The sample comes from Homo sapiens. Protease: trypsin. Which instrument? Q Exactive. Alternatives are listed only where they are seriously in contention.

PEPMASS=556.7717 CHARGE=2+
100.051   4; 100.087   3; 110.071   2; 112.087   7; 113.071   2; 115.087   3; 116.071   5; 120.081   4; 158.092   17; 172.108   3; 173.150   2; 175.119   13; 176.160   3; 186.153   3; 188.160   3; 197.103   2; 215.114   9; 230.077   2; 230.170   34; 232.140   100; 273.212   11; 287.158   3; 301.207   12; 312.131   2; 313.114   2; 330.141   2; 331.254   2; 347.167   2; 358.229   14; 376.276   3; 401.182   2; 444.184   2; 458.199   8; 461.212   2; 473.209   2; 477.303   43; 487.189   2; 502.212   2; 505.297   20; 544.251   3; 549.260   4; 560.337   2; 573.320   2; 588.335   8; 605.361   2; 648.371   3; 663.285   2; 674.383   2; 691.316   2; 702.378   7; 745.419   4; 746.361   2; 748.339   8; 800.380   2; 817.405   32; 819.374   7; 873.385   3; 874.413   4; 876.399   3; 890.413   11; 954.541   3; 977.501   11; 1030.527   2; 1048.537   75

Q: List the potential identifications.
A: [TMT6plex]-AGFM[Oxidation]NDGR
Estimated confidence: very strong, 99%

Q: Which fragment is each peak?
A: 175.119 [y1] | 232.140 [y2] | 347.167 [y3] | 461.212 [y4] | 301.207 [b1] | 358.229 [b2] | 505.297 [b3] | 158.092 [y1-NH3] | 215.114 [y2-NH3] | 330.141 [y3-NH3] | 444.184 [y4-NH3] | 544.251 [y5-CH4SO] | 691.316 [y6-CH4SO] | 748.339 [y7-CH4SO] | 588.335 [b4-CH4SO] | 702.378 [b5-CH4SO] | 817.405 [b6-CH4SO] | 273.212 [a1] | 477.303 [a3] | 230.077 [ND internal] | 112.087 [imm R-NH3] | 120.081 [imm F] | 230.170 [intact tag]

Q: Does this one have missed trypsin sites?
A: It has none.